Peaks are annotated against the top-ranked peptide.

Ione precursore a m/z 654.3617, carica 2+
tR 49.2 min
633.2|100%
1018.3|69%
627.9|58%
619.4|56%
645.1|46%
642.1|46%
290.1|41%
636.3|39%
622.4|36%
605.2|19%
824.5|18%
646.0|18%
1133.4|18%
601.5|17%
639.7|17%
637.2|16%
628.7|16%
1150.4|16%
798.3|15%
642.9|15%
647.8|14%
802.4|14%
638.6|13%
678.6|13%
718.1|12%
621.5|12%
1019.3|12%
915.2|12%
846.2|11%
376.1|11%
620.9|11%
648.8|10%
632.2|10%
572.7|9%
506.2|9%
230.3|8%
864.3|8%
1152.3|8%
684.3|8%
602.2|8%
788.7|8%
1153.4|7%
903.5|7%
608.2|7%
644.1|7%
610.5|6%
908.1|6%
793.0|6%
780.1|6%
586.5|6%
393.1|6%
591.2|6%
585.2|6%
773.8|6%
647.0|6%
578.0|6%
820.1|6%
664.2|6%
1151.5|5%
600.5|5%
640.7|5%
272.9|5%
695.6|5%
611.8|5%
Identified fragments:
1018.3,b7
645.1,precursor-H2O²⁺
290.1,y2
605.2,b3
1133.4,b8
802.4,y7
718.1,b4
1019.3,b7 iso1
915.2,y8
846.2,b5
506.2,b2
903.5,b6
393.1,b1
272.9,y2-NH3
Candidates:
1) (tmt)-YLVIQGDDR | 99%
Elemental formula: C55[13C]4H95N14[15N]O18 | Error: +0.3 ppm | Share of listed intensity explained: 27% | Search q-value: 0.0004 | Protein: Receptor tyrosine-protein kinase erbB-4 (Erbb4, Q61527) | Taxon: Mus musculus | Precursor neutral mass: 1306.709 Da

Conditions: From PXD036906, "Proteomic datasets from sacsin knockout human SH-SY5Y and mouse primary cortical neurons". Sampled organism(s): Mus musculus. Protein cleavage by trypsin. Precursor fragmentation: CID. Low-resolution MS/MS; allow 0.5 m/z on fragment masses.